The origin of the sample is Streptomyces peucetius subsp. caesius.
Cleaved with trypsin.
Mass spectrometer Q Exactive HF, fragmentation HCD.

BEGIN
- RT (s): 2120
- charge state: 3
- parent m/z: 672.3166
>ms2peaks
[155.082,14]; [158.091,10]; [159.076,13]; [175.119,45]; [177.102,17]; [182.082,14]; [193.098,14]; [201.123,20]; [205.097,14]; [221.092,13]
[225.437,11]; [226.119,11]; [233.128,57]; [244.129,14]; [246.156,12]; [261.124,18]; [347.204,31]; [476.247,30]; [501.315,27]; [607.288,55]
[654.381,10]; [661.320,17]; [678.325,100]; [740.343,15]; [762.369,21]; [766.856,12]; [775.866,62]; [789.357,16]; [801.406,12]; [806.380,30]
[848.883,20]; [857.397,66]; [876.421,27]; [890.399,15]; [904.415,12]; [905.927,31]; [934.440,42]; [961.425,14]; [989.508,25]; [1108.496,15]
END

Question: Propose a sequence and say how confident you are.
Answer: FGPYASREEATQAMETAR
Certainty: very high
Close rivals: none in contention

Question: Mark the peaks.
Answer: 175.119 [y1], 246.156 [y2], 347.204 [y3], 476.247 [y4], 607.288 [y5], 678.325 [y6], 806.380 [y7], 740.343 [y13 2+], 775.866 [y14 2+], 857.397 [y15 2+], 905.927 [y16 2+], 934.440 [y17 2+], 205.097 [b2], 1108.496 [b10], 158.091 [y1-NH3], 789.357 [y7-NH3], 766.856 [y14-H2O 2+], 848.883 [y15-NH3 2+], 177.102 [a2], 155.082 [internal GP], 159.076 [internal AS], 233.128 [internal PY-CO], 261.124 [internal PY]